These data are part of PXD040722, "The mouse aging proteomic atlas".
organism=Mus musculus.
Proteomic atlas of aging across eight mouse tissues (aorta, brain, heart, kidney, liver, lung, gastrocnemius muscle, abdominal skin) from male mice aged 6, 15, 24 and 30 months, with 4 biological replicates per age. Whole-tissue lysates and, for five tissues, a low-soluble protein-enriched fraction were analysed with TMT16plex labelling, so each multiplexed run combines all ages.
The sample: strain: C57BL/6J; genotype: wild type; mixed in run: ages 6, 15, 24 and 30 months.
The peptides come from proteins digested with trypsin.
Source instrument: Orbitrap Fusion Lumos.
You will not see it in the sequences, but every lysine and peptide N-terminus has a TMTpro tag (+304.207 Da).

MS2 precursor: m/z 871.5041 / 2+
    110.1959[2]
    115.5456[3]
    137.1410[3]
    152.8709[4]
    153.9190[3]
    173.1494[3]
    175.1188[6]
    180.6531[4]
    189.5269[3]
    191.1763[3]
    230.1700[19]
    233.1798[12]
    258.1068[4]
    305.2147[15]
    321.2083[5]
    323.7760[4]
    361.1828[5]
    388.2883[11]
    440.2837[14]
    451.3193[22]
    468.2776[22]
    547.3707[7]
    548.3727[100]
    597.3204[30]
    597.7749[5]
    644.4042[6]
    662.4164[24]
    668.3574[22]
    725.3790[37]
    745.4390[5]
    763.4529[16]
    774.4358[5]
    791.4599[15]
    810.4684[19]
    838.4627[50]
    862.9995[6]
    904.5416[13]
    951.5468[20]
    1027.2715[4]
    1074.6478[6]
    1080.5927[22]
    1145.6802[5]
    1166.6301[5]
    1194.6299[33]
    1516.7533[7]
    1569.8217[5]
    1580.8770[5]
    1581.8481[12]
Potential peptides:
  YEAGILENPK [99%]
Modified residues: only the fixed ones | Theoretical neutral mass: 1740.9907 Da | Error: +1.7 ppm | Share of listed intensity explained: 75% | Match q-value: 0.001 | Measured neutral mass: 1740.994 Da
Peaks accounted for: 548.3727 -> y2+, 838.4627 -> b5+, 725.3790 -> b4+, 1194.6299 -> b8+, 597.3204 -> b2+, 662.4164 -> y3+, 1080.5927 -> b7+, 451.3193 -> y1+, 468.2776 -> b1+, 668.3574 -> b3+, 951.5468 -> b6+, 810.4684 -> a5+, 305.2147 -> intact tag, 791.4599 -> y4+, 440.2837 -> a1+, 904.5416 -> y5+, 644.4042 -> y3-H2O+, 1074.6478 -> y7+, 1145.6802 -> y8+, 774.4358 -> y4-NH3+, 1166.6301 -> a8+, 258.1068 -> internal-EAG